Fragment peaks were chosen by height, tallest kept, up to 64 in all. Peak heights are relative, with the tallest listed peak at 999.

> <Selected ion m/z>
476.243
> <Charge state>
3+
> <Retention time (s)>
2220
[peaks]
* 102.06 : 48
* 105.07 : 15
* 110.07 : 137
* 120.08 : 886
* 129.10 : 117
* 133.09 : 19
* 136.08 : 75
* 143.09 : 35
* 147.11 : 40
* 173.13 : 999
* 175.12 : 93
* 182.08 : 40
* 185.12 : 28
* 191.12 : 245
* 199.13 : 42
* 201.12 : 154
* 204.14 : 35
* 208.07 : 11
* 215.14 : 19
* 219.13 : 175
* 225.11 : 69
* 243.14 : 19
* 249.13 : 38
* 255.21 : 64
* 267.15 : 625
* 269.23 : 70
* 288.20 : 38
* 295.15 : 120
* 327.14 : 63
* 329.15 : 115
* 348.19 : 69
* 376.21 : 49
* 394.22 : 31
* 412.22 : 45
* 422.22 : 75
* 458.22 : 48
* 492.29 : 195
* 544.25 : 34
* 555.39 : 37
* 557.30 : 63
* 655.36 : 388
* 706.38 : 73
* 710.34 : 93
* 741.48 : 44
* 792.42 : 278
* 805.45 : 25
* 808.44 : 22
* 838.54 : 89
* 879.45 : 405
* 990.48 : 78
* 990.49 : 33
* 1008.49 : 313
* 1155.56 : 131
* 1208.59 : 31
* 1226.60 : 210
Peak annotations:
ion	m/z
immonium H	110.07
immonium F	120.08
immonium Y	136.08
a2	173.13
y1	175.12
b2	201.12
y2	288.20
y4	492.29
y5	655.36
y6	792.42
y7	879.45
y8-H2O	990.48
y8	1008.49
y9	1155.56
y10-H2O	1208.59
y10	1226.60
First choice: SIAFESHYGFLR
Match probability: 0.99
PTMs: none
Formula: C67H95N17O18
Theoretical neutral mass: 1425.7041 Da
Explained intensity: 60%
Bonds covered: 9 of 11
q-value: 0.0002
Residues whose order the peaks leave open: S1-I2, G9-F10

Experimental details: The peptides come from proteins digested with trypsin.